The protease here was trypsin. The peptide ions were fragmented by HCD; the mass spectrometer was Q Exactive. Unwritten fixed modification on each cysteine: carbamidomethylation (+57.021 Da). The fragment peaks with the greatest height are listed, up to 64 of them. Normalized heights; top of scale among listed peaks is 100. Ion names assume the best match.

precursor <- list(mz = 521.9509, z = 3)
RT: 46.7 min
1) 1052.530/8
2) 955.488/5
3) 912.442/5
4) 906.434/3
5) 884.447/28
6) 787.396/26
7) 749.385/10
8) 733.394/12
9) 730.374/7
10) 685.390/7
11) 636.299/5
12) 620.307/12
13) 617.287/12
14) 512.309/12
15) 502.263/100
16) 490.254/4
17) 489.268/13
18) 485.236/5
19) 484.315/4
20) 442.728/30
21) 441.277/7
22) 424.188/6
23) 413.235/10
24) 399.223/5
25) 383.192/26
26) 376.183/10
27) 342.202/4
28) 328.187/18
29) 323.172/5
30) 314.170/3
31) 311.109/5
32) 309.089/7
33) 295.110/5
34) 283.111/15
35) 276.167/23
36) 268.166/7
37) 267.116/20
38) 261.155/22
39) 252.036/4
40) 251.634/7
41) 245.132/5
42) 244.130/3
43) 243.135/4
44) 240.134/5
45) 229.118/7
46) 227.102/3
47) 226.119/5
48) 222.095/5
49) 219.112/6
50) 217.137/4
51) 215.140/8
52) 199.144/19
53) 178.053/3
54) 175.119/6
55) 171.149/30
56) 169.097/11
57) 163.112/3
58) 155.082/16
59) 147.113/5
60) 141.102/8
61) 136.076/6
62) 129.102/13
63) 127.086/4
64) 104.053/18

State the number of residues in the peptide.
15 amino acid residues.

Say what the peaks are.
[(175.12, "y1"), (276.17, "y2"), (502.26, "y4"), (251.63, "y4++"), (617.29, "y5"), (730.37, "y6"), (787.40, "y7"), (884.45, "y8"), (442.73, "y8++"), (955.49, "y9"), (1052.53, "y10"), (199.14, "b2"), (328.19, "b3"), (512.31, "b5"), (485.24, "y4-NH3"), (171.15, "a2"), (484.32, "a5"), (127.09, "int PG-CO"), (141.10, "int AP-CO"), (155.08, "int PG"), (169.10, "int AP"), (215.14, "int EI-CO"), (226.12, "int APG"), (227.10, "int PE"), (229.12, "int VE"), (240.13, "int APA"), (243.14, "int EI"), (268.17, "int PGL"), (314.17, "int EIA"), (323.17, "int PAPG"), (342.20, "int VEI"), (383.19, "int PGLD")]

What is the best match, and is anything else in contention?
- VVEIAPAPGLDPETR, near certain
Looks chimeric with: M(ox)YLMLDNK (2+), giving y1 147.11, y2 261.16, b2 311.11, y3 376.18, b3 424.19, y4 489.27, y5 620.31, y6 733.39